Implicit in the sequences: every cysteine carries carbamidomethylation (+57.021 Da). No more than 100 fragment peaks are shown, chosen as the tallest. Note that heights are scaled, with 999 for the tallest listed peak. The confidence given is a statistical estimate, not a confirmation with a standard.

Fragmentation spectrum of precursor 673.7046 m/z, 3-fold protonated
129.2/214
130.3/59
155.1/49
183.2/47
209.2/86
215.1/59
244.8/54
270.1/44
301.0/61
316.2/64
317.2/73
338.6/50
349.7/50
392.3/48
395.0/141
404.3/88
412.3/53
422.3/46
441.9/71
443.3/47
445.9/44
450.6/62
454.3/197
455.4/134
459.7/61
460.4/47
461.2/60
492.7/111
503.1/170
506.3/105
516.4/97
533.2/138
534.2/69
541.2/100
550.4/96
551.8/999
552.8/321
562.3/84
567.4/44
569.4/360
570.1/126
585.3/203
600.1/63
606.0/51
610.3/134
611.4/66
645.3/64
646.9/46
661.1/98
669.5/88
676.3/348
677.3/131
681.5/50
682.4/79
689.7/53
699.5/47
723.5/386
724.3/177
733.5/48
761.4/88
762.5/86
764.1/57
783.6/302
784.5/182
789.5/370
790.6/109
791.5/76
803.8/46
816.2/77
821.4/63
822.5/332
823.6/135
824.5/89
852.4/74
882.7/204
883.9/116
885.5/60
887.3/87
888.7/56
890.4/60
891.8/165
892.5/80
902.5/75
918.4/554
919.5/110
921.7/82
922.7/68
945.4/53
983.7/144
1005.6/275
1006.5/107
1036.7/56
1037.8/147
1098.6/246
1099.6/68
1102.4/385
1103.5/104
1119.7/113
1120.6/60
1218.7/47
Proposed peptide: AAVRPDLVVDTVTLDHAAR, almost certain
Mass error: +0.5 ppm; Bonds covered: 9 of 18; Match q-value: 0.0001; Neutral mass: 2018.092 Da; Order not shown by the fragments: A1-L7, V12-T13, A17-R19
Peak annotations:
317.2  y3
454.3  y4
492.7  y9++
569.4  y5
669.5  b13++
682.4  y6
723.5  b7
724.3  b7 iso1
783.6  y7 or b15++
822.5  b8
823.6  b8 iso1
882.7  y8
921.7  b9
983.7  y9
1036.7  b10
1098.6  y10
1099.6  y10 iso1
1119.7  b11-H2O
1120.6  b11-H2O iso1
1218.7  b12-H2O

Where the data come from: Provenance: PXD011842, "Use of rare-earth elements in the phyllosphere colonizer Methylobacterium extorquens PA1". Origin (species): Methylorubrum extorquens PA1. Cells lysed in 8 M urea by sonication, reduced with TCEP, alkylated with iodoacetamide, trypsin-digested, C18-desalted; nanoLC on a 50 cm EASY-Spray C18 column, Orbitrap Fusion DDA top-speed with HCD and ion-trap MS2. Sample details: strain: PA1; material: bacterial cells. Enzyme: trypsin. Instrument: Orbitrap Fusion; fragmentation: HCD. Expect fragment mass errors of up to 0.5 m/z.